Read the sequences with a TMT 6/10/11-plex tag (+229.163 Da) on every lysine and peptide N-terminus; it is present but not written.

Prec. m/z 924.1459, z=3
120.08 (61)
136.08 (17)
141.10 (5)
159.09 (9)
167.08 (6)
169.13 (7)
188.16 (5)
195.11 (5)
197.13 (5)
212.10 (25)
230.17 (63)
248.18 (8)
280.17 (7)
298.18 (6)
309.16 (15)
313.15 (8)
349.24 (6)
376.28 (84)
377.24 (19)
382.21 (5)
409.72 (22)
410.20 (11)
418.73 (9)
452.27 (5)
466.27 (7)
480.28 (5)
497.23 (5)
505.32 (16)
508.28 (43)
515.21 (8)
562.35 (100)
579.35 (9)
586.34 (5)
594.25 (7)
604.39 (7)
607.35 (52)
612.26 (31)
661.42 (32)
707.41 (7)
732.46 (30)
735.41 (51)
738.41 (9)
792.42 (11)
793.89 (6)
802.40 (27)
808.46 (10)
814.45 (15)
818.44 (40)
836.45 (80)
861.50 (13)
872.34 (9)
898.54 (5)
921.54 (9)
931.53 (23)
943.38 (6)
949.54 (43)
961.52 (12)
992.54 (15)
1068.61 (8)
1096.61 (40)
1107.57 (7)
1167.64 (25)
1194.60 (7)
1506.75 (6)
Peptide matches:
1) FMVQTIFAPPNTSDMEAVWK (confidence 99%)
Monoisotopic mass: 2769.4276 Da | Intensity explained: 83% | Bond coverage: 17 of 19 | Protein: Vesicle-associated membrane protein-associated protein A (VAPA, A0A3Q2H6V0) | Organism: Equus caballus | Order not fixed by the main ion series: P10-T12
Assignments:
120.08 (61) [immonium F]
136.08 (17) [unassigned]
141.10 (5) [unassigned]
159.09 (9) [immonium W]
167.08 (6) [unassigned]
169.13 (7) [unassigned]
188.16 (5) [unassigned]
195.11 (5) [internal-PP]
197.13 (5) [unassigned]
212.10 (25) [internal-PN]
230.17 (63) [tag ion]
248.18 (8) [unassigned]
280.17 (7) [unassigned]
298.18 (6) [unassigned]
309.16 (15) [internal-PPN]
313.15 (8) [internal-PNT]
349.24 (6) [a1]
376.28 (84) [y1]
377.24 (19) [b1]
382.21 (5) [unassigned]
409.72 (22) [unassigned]
410.20 (11) [internal-PPNT]
418.73 (9) [unassigned]
452.27 (5) [unassigned]
466.27 (7) [unassigned]
480.28 (5) [a2]
497.23 (5) [internal-PPNTS]
505.32 (16) [unassigned]
508.28 (43) [b2]
515.21 (8) [internal-PNTSD]
562.35 (100) [y2]
579.35 (9) [a3]
586.34 (5) [unassigned]
594.25 (7) [unassigned]
604.39 (7) [unassigned]
607.35 (52) [b3]
612.26 (31) [internal-PPNTSD]
661.42 (32) [y3]
707.41 (7) [a4]
732.46 (30) [y4]
735.41 (51) [b4]
738.41 (9) [unassigned]
792.42 (11) [unassigned]
793.89 (6) [y12-NH3^2+]
802.40 (27) [y12^2+]
808.46 (10) [a5]
814.45 (15) [unassigned]
818.44 (40) [b5-H2O]
836.45 (80) [b5]
861.50 (13) [y5]
872.34 (9) [unassigned]
898.54 (5) [unassigned]
921.54 (9) [a6]
931.53 (23) [b6-H2O]
943.38 (6) [unassigned]
949.54 (43) [b6]
961.52 (12) [unassigned]
992.54 (15) [y6]
1068.61 (8) [a7]
1096.61 (40) [b7]
1107.57 (7) [y7]
1167.64 (25) [b8]
1194.60 (7) [y8]
1506.75 (6) [y11]

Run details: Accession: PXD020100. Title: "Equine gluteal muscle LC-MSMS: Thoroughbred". In terms of species, the sample is from Equus caballus. Peptides were produced with trypsin as the protease. Note that the instrument was Q Exactive HF.